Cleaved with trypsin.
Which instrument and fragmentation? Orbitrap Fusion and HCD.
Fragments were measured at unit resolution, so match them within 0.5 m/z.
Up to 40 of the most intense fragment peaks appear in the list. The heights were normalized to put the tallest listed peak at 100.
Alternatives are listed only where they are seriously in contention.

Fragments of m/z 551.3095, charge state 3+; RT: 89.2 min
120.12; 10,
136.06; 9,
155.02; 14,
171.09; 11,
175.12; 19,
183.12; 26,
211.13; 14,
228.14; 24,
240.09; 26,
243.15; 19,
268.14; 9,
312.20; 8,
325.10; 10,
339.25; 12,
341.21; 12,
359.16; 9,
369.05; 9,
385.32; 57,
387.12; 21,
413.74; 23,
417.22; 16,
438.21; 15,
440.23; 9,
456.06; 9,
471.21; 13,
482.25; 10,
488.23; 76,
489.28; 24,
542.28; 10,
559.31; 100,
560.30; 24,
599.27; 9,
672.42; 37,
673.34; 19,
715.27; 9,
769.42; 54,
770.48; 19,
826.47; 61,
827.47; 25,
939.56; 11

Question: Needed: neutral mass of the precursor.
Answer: Using (m/z − 1.00728) × 3, the mass is 1650.907 Da.

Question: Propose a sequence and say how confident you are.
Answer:
  GSLEVGGLLGPLAAQNR (very strong, 99%)

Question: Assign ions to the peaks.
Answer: 559.31 (y5); 488.23 (y4); 826.47 (y8 or b9); 385.32 (y7++); 769.42 (y7); 672.42 (y6); 240.09 (b3-H2O); 489.28 (y4 isotope); 560.30 (y5 isotope); 413.74 (y8++ or b9++); 387.12 (b4); 770.48 (y7 isotope); 175.12 (y1); 673.34 (y6 isotope); 417.22 (y3); 471.21 (y4-NH3); 939.56 (y9); 542.28 (y5-NH3); 359.16 (a4)

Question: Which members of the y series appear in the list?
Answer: y1, y3, y4, y5, y6, y7 and y9.

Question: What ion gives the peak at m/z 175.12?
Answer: At m/z 175.12: y1, corresponding to the last residue (R), charge 1+.